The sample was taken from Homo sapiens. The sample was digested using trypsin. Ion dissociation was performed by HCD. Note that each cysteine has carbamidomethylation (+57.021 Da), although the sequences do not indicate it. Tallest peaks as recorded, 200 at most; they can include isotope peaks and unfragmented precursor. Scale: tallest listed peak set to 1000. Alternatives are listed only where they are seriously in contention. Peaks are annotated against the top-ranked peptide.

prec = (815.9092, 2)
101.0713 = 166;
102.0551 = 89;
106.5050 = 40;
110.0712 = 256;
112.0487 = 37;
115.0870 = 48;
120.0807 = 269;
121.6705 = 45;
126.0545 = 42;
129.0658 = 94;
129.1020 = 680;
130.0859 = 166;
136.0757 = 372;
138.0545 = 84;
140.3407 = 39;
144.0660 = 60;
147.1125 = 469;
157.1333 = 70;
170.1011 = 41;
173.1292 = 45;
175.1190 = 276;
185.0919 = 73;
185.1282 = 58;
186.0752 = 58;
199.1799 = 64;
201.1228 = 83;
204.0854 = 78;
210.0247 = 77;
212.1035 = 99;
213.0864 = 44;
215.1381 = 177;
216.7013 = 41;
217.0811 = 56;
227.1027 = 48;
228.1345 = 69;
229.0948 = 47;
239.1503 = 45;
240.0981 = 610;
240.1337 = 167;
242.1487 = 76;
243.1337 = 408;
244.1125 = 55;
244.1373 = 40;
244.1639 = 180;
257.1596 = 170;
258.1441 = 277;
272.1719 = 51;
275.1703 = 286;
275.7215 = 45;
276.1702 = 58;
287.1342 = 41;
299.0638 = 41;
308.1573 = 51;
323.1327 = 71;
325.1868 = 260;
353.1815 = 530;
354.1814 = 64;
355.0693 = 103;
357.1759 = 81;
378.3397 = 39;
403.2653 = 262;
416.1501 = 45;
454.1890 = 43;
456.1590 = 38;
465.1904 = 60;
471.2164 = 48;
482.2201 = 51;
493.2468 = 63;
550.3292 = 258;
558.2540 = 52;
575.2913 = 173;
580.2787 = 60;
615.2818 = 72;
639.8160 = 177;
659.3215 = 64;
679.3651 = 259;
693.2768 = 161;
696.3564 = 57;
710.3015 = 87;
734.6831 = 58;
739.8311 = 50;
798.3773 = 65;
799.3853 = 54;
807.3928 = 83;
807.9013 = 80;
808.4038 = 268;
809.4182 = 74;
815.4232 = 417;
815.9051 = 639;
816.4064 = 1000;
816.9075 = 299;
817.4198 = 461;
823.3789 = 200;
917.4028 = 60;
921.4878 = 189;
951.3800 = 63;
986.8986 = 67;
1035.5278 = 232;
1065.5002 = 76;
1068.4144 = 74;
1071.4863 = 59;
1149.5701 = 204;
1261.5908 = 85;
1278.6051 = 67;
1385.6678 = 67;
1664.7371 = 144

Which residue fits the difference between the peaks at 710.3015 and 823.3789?
gap=113.0774; residue=leucine or isoleucine (L/I); residue mass=113.0841

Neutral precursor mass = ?
1629.804 Da, obtained as 2 × (m/z − 1.00728).

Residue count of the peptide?
Its length is 13 residues.

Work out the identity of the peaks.
y1 +K 147.1125; y2 +Q 275.1703; y3 +K 403.2653; y4 +F 550.3292; y5 +E 679.3651; y6 +E 808.4038; y7 +L 921.4878; y8 +N 1035.5278; y9 +N 1149.5701; y9(2+) 575.2913; y10 +E 1278.6051; y10(2+) 639.8160; y11(2+) +L 696.3564; b2 +[-17.0265]-QQ 240.0981; b3 +L 353.1815; b4 +E 482.2201; b6 +NN 710.3015; b7 +L 823.3789; y1-H2O 129.1020; y1-NH3 130.0859; y2-H2O 257.1596; y2-NH3 258.1441; y10-NH3 1261.5908; b4-NH3 465.1904; b6-NH3 693.2768; a2 212.1035; a3 325.1868; parent-NH3(2+) 807.3928; int LE-CO 215.1381; int QL 242.1487; int LE 243.1337; int FK 276.1702; int LEN 357.1759; int LENN 471.2164; imm(Q) 101.0713; imm(E) 102.0551; imm(F) 120.0807; int LE 13C 244.1373; b3 13C 354.1814; parent-NH3(2+) 13C 807.9013

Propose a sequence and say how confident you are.
[-17.0265]-QQLENNLEEFKQK, 0.99

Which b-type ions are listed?
b2, b3, b4, b6 and b7.